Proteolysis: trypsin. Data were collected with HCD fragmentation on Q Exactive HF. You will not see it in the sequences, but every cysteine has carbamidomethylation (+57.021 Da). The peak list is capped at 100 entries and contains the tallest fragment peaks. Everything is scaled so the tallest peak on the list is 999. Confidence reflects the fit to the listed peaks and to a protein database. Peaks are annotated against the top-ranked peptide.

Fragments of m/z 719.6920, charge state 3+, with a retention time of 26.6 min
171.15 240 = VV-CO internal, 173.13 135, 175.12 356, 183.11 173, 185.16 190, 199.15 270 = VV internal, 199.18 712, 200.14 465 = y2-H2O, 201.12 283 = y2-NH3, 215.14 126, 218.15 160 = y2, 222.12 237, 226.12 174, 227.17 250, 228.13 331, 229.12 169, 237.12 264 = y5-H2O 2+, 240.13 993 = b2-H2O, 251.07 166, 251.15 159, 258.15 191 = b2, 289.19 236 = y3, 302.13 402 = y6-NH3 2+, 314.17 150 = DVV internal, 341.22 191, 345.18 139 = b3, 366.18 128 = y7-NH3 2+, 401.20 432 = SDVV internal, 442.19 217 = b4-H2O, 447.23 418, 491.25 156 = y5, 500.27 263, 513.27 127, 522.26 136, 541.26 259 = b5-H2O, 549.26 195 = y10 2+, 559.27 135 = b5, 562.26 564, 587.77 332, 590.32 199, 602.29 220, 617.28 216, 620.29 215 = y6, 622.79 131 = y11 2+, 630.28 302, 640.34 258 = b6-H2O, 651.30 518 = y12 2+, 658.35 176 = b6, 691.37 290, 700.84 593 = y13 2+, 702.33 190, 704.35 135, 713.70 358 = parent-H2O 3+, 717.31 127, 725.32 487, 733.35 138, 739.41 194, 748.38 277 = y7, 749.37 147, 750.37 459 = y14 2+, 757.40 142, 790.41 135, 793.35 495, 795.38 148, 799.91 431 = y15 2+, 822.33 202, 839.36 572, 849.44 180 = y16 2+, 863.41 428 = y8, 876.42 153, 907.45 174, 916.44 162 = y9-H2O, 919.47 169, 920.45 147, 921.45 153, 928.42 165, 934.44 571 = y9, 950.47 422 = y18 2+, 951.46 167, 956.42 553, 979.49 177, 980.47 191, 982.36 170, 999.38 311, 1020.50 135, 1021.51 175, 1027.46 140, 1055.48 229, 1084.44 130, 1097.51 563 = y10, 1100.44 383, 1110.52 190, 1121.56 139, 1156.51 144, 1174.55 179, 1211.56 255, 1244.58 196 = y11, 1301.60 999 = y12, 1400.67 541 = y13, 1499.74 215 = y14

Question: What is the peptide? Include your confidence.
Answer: EKSDVVVVGFYADKESDAAK (confidence 99%)

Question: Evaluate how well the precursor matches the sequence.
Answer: The theoretical value, m/z 719.6952, yields a relative error of -4.4 ppm.